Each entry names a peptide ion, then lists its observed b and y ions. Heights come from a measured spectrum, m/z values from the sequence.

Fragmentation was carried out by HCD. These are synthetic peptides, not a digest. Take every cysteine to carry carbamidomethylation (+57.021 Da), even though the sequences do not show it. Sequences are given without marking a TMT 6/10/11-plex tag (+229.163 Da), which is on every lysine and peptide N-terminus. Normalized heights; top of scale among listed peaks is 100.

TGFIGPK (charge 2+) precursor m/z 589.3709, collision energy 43
331.22 26 b1
376.28 38 y1
388.24 53 b2
473.33 61 y2
530.35 100 y3
535.31 100 b3
643.43 27 y4
648.39 31 b4
705.41 22 b5
790.50 4 y5
847.52 12 y6

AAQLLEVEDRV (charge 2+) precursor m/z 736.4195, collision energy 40
118.09 1 y1
274.19 100 y2
301.21 60 b1
372.24 42 b2
389.21 41 y3
500.30 83 b3
518.26 20 y4
613.39 76 b4
617.33 22 y5
677.88 5 b10²⁺
726.47 38 b5
746.37 7 y6
855.51 54 b6
859.45 10 y7
954.58 10 b7
972.54 8 y8
1083.62 8 b8
1100.59 5 y9
1171.63 13 y10
1198.65 11 b9

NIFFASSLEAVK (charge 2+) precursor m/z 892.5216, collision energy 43
344.21 100 b1
376.28 46 y1
457.30 52 b2
475.34 18 y2
546.38 23 y3
604.37 43 b3
675.42 9 y4
751.43 23 b4
788.51 5 y5
822.47 16 b5
875.54 5 y6
909.50 8 b6
962.57 5 y7
996.54 6 b7
1033.61 5 y8
1109.62 2 b8
1180.68 4 y9
1238.66 6 b9
1309.70 3 b10
1327.75 2 y10

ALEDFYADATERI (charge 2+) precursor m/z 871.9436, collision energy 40
132.10 2 y1
288.20 28 y2
301.21 87 b1
414.29 31 b2
417.25 5 y3
518.29 4 y4
543.33 25 b3
589.33 88 y5
658.36 100 b4
704.36 6 y6
775.39 4 y7
805.43 55 b5
938.46 5 y8
968.49 16 b6
1039.53 7 b7
1085.53 26 y9
1154.56 22 b8
1200.55 6 y10
1225.59 3 b9
1329.60 5 y11
1442.68 3 y12

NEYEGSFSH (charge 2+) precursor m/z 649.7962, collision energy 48
156.08 100 y1
243.11 16 y2
344.21 27 b1
473.26 57 b2
636.32 25 b3
765.36 20 b4
822.38 21 b5
909.42 6 b6

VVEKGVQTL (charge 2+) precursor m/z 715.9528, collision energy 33
132.10 3 y1
233.15 3 y2
329.24 40 b1
361.21 3 y3
428.31 17 b2
457.81 16 b4²⁺
486.32 16 b5²⁺
535.85 45 b6²⁺
557.35 17 b3
599.88 100 b7²⁺
650.41 54 b8²⁺
874.56 12 y6
914.61 4 b4
971.63 4 b5
1003.60 12 y7
1070.70 6 b6
1102.67 25 y8
1198.76 3 b7

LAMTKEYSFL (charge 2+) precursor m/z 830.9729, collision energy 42
132.10 2 y1
279.17 5 y2
343.25 100 b1
414.29 91 b2
502.32 16 b5²⁺
545.33 48 b3
566.84 47 b6²⁺
646.38 28 b4
648.38 22 b7²⁺
691.89 14 b8²⁺
765.43 3 b9²⁺
1015.57 7 y6
1116.61 7 y7
1247.65 6 y8
1318.69 13 y9

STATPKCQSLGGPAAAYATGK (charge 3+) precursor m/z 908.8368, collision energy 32
317.20 37 b1
376.28 53 y1
418.25 35 b2
433.30 81 y2
489.29 55 b3
522.83 20 b6²⁺
534.34 94 y3
539.81 3 y9²⁺
590.33 88 b4
602.84 24 b7²⁺
605.38 91 y4
653.37 12 y12²⁺
666.87 49 b8²⁺
687.39 5 b5
696.89 22 y13²⁺
710.39 81 b9²⁺
766.93 50 b10²⁺
768.45 94 y5
795.44 61 b11²⁺
823.95 100 b12²⁺
839.48 79 y6
872.48 18 b13²⁺
908.00 73 b14²⁺
910.52 48 y7
943.51 76 b15²⁺
979.03 47 b16²⁺
981.56 15 y8
1019.56 5 y16²⁺
1044.65 11 b6
1060.56 21 b17²⁺
1068.09 51 y17²⁺
1078.61 43 y9
1096.08 14 b18²⁺
1118.61 14 y18²⁺
1135.63 32 y10
1146.61 9 b19²⁺
1154.13 7 y19²⁺
1192.65 73 y11
1204.68 13 b7
1305.74 20 y12
1332.73 9 b8
1392.77 22 y13
1419.77 8 b9
1520.83 5 y14
1532.85 6 b10
1589.87 8 b11
1646.89 8 b12
1680.86 8 y15

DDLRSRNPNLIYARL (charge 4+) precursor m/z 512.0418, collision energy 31
345.20 2 b1
460.22 50 b2
491.62 22 y12³⁺
522.30 5 y4
529.31 100 y13³⁺
567.66 1 y14³⁺
635.39 2 y5

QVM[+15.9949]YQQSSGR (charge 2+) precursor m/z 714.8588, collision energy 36
175.12 31 y1
232.14 11 y2
319.17 12 y3
358.23 100 b1
406.20 15 y4
457.30 56 b2
534.26 12 y5
604.33 29 b3
662.32 22 y6
767.40 10 b4
825.38 31 y7
895.45 16 b5
972.42 5 y8
1023.51 4 b6
1071.49 13 y9

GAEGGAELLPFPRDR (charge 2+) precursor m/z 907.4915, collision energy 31
175.12 42 y1
287.19 3 b1
290.15 6 y2
358.23 3 b2
487.27 17 b3
543.30 3 y4
544.29 3 b4
664.36 6 y12²⁺
672.35 3 b6
787.42 8 y6
801.39 17 b7
820.44 100 b14²⁺
900.51 3 y7
914.48 11 b8
1013.59 6 y8
1027.56 17 b9
1271.68 6 b11
1327.71 6 y12
1639.86 19 b14

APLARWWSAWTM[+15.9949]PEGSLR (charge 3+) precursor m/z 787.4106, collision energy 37
175.12 78 y1
288.20 16 y2
301.21 100 b1
329.68 11 y6²⁺
369.74 51 b5²⁺
432.26 89 y4
462.78 8 b6²⁺
511.34 14 b3
555.82 6 b7²⁺
561.30 8 y5
582.38 14 b4
599.34 21 b8²⁺
634.86 25 b9²⁺
658.35 70 y6
727.90 21 b10²⁺
778.42 51 b11²⁺
805.39 6 y7
851.94 17 b12²⁺
1030.51 17 y17²⁺
1093.56 10 b17²⁺
1268.71 7 b9